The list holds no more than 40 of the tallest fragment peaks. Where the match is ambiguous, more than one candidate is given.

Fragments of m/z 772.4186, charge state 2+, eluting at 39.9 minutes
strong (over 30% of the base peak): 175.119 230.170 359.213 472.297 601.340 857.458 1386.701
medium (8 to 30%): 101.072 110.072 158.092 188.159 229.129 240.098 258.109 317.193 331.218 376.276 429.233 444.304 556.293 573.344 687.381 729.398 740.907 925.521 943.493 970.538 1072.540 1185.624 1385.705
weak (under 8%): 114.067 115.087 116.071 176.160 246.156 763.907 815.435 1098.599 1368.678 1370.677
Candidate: [+229.1629]-ELEQQLQEAAR
P(correct): 99%
Modifications: a TMT 6/10/11-plex tag on the N-terminus
Calculated mass: 1542.8205 Da
Mass error: +1.4 ppm
Intensity explained: 75%
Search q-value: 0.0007
From protein: Pleckstrin homology-like domain family B member 1 (Phldb1, Q6PDH0)
Position in protein: 741-751
Species: Mus musculus
Observed mass: 1542.823 Da
Residues the ladder does not order: none
Annotated peaks: 230.170 is whole tag, 359.213 is b1, 175.119 is y1, 857.458 is b5, 601.340 is b3, 472.297 is b2, 331.218 is a1, 317.193 is y3, 729.398 is b4, 158.092 is y1-NH3, 1185.624 is y10, 970.538 is b6, 943.493 is y8, 240.098 is internal EQ-H2O, 1072.540 is y9, 229.129 is y2-NH3, 101.072 is immonium Q, 258.109 is internal EQ, 573.344 is a3, 444.304 is a2, 687.381 is y6, 815.435 is y7, 763.907 is precursor-NH3^2, 1098.599 is b7, 246.156 is y2

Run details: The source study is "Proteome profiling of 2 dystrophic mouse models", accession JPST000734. Derived from Mus musculus. The sample: strain: C57BL/6 background; material: tibialis anterior muscle; health: mixed: healthy and Duchenne muscular dystrophy models; time: 16 weeks of age; multiplexed genotypes: wild type, mdx, mdx52 (3 mice each); fraction: IEF fraction 29. Protein digestion was performed with trypsin. Acquisition: HCD on Q Exactive.